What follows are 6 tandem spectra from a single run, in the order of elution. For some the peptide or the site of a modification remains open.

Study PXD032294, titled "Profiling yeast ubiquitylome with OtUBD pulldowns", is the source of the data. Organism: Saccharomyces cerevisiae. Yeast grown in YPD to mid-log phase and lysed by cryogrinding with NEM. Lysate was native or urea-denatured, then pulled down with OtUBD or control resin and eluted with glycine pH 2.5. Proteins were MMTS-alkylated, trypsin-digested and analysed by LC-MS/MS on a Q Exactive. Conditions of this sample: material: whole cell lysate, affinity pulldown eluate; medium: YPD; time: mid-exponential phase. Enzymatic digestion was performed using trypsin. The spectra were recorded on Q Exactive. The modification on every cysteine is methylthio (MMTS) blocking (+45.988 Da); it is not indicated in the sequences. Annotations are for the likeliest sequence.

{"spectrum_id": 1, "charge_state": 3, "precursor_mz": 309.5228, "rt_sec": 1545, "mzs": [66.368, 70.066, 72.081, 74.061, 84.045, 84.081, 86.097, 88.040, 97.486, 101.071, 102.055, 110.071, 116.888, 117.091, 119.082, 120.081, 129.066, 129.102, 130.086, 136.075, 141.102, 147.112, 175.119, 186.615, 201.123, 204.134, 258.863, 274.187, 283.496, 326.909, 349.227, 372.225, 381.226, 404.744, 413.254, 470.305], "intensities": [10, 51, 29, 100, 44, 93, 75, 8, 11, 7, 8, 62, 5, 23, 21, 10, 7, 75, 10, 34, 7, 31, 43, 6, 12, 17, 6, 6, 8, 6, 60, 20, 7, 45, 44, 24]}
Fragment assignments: y1 at 175.119; y2 at 274.187; y4 at 470.305; y6++ at 349.227; y7++ at 413.254; y7-NH3++ at 404.744; a1 at 74.061; Imm-P at 70.066; Imm-V at 72.081; Imm-Q-NH3 at 84.045; Imm-Q at 101.071
Suggested sequence: TQARPVVR, probability 0.90

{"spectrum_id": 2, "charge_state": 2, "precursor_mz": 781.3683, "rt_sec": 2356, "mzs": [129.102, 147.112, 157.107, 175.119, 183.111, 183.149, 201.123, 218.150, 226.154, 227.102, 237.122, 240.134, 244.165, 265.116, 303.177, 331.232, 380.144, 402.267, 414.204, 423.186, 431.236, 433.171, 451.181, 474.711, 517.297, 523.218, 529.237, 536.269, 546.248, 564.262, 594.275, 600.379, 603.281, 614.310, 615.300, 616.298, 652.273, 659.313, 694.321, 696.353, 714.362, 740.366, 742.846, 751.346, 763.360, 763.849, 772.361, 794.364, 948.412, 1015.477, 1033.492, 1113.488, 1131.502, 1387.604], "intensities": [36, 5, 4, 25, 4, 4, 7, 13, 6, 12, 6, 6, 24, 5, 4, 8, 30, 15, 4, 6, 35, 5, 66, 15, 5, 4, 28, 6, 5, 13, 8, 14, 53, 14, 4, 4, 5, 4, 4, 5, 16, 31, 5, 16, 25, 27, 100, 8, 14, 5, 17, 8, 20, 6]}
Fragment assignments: nothing assigned
Suggested sequence: no reliable match

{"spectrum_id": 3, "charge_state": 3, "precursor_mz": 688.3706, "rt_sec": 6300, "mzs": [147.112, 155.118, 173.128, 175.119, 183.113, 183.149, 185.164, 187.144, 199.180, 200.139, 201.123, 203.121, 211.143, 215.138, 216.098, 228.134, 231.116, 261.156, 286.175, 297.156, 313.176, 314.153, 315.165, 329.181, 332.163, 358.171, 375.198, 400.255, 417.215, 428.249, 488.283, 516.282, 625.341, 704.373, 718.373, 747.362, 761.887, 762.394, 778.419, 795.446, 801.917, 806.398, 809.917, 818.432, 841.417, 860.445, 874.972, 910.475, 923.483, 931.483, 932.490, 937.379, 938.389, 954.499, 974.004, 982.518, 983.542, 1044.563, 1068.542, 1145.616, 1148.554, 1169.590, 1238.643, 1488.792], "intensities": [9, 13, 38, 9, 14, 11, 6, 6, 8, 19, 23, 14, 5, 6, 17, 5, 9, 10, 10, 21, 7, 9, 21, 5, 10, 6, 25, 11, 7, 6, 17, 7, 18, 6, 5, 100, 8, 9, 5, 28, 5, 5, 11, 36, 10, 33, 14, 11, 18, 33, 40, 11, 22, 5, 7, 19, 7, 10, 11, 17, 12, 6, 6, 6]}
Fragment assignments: nothing assigned
Suggested sequence: not identified

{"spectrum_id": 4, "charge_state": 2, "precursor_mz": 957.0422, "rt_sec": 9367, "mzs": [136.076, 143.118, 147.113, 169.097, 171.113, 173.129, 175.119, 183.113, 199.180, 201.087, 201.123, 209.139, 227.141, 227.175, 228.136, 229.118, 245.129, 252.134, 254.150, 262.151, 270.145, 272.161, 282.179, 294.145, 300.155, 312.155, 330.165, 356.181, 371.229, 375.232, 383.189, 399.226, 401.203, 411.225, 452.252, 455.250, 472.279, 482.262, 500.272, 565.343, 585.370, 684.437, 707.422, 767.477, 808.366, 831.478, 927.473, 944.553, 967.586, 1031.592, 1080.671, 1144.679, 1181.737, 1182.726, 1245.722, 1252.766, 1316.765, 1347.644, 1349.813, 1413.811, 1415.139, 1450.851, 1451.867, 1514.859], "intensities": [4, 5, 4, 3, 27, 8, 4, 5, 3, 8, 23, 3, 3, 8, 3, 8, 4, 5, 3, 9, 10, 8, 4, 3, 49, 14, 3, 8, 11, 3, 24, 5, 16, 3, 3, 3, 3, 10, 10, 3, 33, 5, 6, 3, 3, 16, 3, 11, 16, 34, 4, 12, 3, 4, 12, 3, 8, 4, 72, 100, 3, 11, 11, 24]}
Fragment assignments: nothing assigned
Suggested sequence: unidentified

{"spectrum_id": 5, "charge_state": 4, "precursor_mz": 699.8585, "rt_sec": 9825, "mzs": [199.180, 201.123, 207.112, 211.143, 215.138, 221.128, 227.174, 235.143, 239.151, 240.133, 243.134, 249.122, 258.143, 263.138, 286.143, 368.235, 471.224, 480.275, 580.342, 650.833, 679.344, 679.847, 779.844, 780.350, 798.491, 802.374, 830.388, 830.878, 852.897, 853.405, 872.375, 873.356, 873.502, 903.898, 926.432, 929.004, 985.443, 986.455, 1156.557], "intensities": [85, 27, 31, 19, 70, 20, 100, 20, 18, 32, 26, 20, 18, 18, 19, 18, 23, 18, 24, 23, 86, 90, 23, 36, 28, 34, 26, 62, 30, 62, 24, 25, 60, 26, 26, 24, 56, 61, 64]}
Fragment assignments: nothing assigned
Suggested sequence: none found

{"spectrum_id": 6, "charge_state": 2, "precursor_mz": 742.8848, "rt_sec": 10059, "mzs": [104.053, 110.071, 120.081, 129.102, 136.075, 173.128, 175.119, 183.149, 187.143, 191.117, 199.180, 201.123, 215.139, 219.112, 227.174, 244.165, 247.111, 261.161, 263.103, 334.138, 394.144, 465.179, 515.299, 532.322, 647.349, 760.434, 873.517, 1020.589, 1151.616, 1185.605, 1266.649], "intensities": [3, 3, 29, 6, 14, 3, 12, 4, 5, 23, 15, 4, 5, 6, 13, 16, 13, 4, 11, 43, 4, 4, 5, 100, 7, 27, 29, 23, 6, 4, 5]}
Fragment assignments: nothing assigned
Suggested sequence: unidentified